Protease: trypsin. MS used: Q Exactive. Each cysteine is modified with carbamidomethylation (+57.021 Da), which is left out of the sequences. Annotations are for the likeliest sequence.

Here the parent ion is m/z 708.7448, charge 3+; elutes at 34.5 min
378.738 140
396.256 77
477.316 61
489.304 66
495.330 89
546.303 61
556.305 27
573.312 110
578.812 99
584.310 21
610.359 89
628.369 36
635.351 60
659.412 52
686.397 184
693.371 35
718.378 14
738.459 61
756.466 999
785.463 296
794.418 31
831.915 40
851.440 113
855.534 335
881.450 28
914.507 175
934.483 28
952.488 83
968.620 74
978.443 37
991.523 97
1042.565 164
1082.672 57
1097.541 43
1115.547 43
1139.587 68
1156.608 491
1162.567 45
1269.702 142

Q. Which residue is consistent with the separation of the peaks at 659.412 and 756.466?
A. The gap comes to 97.054. The residue that fits is proline (P), residue mass 97.053.

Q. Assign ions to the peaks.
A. [(378.738, "y7^2"), (489.304, "y4"), (495.330, "int(PGIKV)"), (573.312, "b5"), (578.812, "b10^2"), (610.359, "int(PGIKVD)"), (635.351, "b11^2"), (659.412, "y6"), (686.397, "b6"), (738.459, "y7-18"), (756.466, "y7"), (785.463, "b7"), (855.534, "y8"), (914.507, "b8"), (968.620, "y9"), (1042.565, "b9"), (1082.672, "y10"), (1139.587, "b10-17"), (1156.608, "b10"), (1269.702, "b11")]

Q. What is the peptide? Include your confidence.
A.
#1 KMVDVLVEQNIVPGIKVDK (confidence 99%)

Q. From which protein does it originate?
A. Fructose-bisphosphate aldolase 1, chloroplastic (FBA1, Q9SJU4), residues 132 to 150; it is shared, with other genes numbering 3.